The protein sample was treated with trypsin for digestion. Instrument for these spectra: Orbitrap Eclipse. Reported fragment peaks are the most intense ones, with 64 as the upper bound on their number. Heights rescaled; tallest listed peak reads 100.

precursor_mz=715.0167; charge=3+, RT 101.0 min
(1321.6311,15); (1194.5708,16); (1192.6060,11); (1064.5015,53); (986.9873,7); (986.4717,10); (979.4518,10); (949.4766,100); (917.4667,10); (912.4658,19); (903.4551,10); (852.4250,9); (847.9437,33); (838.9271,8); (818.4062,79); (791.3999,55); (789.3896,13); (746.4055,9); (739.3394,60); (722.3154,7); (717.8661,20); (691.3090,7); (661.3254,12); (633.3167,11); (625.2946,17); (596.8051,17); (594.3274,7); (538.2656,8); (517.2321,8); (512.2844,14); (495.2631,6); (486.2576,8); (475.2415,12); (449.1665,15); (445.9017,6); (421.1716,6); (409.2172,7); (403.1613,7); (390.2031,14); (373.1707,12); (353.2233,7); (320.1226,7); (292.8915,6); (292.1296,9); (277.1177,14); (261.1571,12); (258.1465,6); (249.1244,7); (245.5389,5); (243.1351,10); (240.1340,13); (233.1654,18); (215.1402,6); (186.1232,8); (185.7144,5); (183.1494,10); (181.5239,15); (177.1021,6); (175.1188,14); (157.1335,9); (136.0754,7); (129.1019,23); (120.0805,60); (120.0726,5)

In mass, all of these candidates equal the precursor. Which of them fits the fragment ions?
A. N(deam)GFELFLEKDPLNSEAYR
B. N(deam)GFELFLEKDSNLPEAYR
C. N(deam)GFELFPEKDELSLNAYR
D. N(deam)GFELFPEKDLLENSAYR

A
The number of matched b and y ions is 20 for A, 17 for B, 8 for C and 10 for D.

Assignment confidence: highly likely
Annotated peaks: {"y(1)": 175.1188, "y(3)": 409.2172, "y(4)": 538.2656, "y(5)": 625.2946, "y(6)": 739.3394, "y(7)": 852.4250, "y(8)": 949.4766, "y(8) 2+": 475.2415, "y(9)": 1064.5015, "y(10)": 1192.6060, "y(10) 2+": 596.8051, "y(11)": 1321.6311, "y(11) 2+": 661.3254, "y(12) 2+": 717.8661, "y(13) 2+": 791.3999, "y(14) 2+": 847.9437, "y(15) 2+": 912.4658, "b(3)": 320.1226, "b(4)": 449.1665, "b(10)": 1194.5708, "y(6)-NH3": 722.3154, "y(15)-H2O 2+": 903.4551, "b(6)-H2O": 691.3090, "a(3)": 292.1296, "a(4)": 421.1716, "internal-EL-CO": 215.1402, "internal-EK-H2O": 240.1340, "internal-EL": 243.1351, "internal-FE-CO": 249.1244, "internal-EK": 258.1465, "internal-FE": 277.1177, "internal-EKD": 373.1707, "internal-FEL": 390.2031, "internal-LEKD": 486.2576, "imm. F": 120.0805, "imm. Y": 136.0754}